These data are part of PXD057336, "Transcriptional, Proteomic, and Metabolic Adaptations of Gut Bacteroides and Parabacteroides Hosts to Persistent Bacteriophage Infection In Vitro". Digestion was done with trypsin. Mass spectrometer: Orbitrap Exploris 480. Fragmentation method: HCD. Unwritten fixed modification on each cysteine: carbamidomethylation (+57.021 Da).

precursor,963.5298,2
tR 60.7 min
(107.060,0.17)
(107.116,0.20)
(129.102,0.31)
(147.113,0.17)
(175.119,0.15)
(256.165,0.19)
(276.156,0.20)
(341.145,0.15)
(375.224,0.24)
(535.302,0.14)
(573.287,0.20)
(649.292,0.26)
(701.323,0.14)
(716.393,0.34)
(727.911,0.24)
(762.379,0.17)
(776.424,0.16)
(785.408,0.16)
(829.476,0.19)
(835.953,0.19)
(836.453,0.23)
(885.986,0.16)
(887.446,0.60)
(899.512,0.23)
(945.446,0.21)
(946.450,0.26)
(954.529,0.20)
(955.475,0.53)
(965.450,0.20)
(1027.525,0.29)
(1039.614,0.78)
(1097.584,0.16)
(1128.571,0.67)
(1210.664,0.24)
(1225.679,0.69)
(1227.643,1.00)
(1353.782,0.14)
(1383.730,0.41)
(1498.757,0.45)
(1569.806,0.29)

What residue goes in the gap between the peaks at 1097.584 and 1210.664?
The gap equals 113.080 and corresponds to leucine or isoleucine (L/I), which has a residue mass of 113.084.

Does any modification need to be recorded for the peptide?
No, none.

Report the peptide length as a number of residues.
19 amino acid residues.

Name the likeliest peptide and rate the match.
GVVTDTKGEPIIGANVVEK (0.99)

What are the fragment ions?
m/z 1039.614: y10
m/z 1225.679: y12
m/z 887.446: b9
m/z 716.393: y7
m/z 129.102: a2
m/z 727.911: y14++
m/z 375.224: y3
m/z 1210.664: b12
m/z 836.453: y16++ M+1
m/z 276.156: y2
m/z 573.287: b6
m/z 954.529: precursor-H2O++
m/z 256.165: b3
m/z 829.476: y8
m/z 835.953: y16++
m/z 147.113: y1
m/z 1097.584: b11
m/z 776.424: b16++
m/z 1353.782: y13

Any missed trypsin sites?
The peptide has 1, after K7.

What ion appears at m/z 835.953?
Peak at m/z 835.953, assigned y16++: the last 16 residues (TDTKGEPIIGANVVEK), charge 2+.

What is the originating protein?
Ferrienterobactin receptor (fepA_1, A0A6N2RIQ4, Bacteroides intestinalis), residues 143 to 161 (other genes whose proteins hold it: 6).